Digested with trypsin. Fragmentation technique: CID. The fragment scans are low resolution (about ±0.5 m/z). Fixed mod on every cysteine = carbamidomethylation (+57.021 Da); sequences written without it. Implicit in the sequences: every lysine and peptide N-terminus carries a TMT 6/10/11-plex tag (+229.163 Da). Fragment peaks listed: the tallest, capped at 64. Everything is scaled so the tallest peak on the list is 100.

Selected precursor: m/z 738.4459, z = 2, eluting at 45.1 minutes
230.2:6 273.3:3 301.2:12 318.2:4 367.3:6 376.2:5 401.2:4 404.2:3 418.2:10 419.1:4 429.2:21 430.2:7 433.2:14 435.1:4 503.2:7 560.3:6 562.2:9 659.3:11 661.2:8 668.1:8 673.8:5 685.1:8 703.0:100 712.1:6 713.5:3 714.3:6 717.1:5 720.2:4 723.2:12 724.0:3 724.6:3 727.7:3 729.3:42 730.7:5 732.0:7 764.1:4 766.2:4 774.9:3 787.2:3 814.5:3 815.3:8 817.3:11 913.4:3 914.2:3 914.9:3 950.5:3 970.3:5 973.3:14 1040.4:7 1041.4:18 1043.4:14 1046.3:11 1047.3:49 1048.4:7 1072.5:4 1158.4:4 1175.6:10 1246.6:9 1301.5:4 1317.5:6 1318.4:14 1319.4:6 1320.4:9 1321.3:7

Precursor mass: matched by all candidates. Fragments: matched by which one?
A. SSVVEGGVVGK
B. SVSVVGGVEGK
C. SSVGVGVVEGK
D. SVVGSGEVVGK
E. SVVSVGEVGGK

C, which is SSVGVGVVEGK.

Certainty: secure
Matched peaks: 404.2 b2, 433.2 y2, 503.2 b3, 560.3 b4, 562.2 y3, 659.3 b5, 661.2 y4, 729.3 precursor-18(2+), 815.3 b7, 817.3 y6, 973.3 y8, 1043.4 b9, 1072.5 y9